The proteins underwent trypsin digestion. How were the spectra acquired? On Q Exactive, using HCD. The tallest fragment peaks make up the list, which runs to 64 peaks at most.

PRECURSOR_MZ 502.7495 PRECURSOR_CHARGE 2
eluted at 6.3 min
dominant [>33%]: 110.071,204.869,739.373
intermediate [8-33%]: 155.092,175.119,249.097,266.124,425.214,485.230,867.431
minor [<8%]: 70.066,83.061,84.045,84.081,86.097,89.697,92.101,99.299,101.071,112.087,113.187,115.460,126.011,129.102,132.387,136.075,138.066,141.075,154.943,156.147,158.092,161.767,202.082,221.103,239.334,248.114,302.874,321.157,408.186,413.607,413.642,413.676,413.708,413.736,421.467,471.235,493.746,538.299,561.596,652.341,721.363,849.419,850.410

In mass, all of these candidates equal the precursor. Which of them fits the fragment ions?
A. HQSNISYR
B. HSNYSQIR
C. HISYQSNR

HQSNISYR (A).

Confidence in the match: firm
Fragment assignments: 175.119 y1, 425.214 y3, 538.299 y4, 652.341 y5, 739.373 y6, 867.431 y7, 266.124 b2, 158.092 y1-NH3, 321.157 y2-NH3, 408.186 y3-NH3, 721.363 y6-H2O, 849.419 y7-H2O, 850.410 y7-NH3, 248.114 b2-H2O, 249.097 b2-NH3, 493.746 precursor-H2O++, 202.082 internal SN, 84.045 imm Q-NH3, 86.097 imm L/I, 101.071 imm Q, 110.071 imm H, 112.087 imm R-NH3, 136.075 imm Y